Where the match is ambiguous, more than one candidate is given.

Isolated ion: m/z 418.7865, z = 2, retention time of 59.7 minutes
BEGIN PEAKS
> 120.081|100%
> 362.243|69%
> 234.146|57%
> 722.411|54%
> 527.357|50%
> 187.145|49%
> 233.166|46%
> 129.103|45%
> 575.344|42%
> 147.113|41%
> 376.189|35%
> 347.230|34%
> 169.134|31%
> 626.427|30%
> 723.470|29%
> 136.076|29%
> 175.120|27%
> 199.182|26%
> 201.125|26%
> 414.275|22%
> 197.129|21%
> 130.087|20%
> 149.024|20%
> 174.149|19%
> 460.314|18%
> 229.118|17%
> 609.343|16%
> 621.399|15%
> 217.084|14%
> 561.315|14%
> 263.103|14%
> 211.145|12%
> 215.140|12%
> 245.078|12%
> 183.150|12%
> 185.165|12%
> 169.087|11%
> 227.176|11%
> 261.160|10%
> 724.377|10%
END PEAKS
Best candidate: IPVIGPLK
Estimated probability: 99%
Elemental formula: C41H73N9O9 | Precursor mass error: +6.4 ppm | Backbone bonds with an ion: 5 of 7 | Protein match: Lysosomal phospholipase A and acyltransferase (PLA2G15, Q8NCC3) | Protein positions: 248-255 | Order not shown by the fragments: G5-L7
Peak annotations: y7++ (362.24), y5 (527.36), y1-H2O (129.10), y1 (147.11), y6 (626.43), y4 (414.28), y1-NH3 (130.09), b2 (211.15), a2 (183.15)

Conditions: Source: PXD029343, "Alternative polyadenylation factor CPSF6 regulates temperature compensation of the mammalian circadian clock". Source organism: Homo sapiens. Conditions of this sample: strain: U-2 OS; material: cells. Proteins were cut into peptides with trypsin. Measured on Q Exactive HF (HCD).